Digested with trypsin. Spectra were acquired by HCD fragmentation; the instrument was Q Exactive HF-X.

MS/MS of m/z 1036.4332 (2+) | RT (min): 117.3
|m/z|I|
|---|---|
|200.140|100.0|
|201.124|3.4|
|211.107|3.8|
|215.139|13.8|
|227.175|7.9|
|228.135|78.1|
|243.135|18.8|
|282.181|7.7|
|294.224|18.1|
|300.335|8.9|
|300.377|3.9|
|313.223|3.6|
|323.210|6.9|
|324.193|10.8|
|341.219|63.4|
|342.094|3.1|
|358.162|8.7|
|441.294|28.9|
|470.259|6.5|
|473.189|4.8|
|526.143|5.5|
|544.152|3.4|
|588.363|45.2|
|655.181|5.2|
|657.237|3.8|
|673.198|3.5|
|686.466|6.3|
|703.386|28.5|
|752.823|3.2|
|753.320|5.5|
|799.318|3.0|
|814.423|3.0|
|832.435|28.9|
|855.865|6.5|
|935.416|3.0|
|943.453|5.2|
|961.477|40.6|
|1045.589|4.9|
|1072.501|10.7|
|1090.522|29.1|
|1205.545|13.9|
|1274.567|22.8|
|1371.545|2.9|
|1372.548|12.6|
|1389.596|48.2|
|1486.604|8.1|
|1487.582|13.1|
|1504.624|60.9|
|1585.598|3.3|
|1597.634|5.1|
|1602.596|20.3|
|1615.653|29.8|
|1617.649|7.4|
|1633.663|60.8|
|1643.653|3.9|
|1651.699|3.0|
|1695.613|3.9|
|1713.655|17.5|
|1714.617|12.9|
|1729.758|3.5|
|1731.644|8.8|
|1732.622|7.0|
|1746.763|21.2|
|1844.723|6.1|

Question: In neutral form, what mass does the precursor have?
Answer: 2070.852 Da, where the mass equals 2 times (m/z − 1.00728).

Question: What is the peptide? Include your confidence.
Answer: NLLEDDS[Phospho]DEEEDFFLR[Label:13C(6)] (prob. 99%)

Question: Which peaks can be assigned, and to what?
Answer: 200.140: a2+, 211.107: b2-NH3+, 215.139: internal-LE-CO, 227.175: internal-LL, 228.135: b2+, 243.135: internal-LE, 294.224: y2+, 313.223: a3+, 323.210: b3-H2O+, 324.193: b3-NH3+, 341.219: b3+, 358.162: internal-LED, 441.294: y3+, 470.259: b4+, 473.189: internal-LEDD, 588.363: y4+, 703.386: y5+, 752.823: y12-H3PO4++, 753.320: y12-H3PO4++ 13C, 814.423: y6-H2O+, 832.435: y6+, 943.453: y7-H2O+, 961.477: y7+, 1072.501: y8-H2O+, 1090.522: y8+, 1205.545: y9+, 1274.567: y10-H3PO4+, 1372.548: y10+, 1389.596: y11-H3PO4+, 1487.582: y11+, 1504.624: y12-H3PO4+, 1602.596: y12+, 1633.663: y13-H3PO4+, 1714.617: y13-NH3+, 1731.644: y13+, 1746.763: y14-H3PO4+, 1844.723: y14+

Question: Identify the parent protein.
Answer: Vesicle-associated membrane protein 4 (VAMP4, O75379), residues 24 to 39.

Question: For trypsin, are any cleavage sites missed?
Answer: None were missed.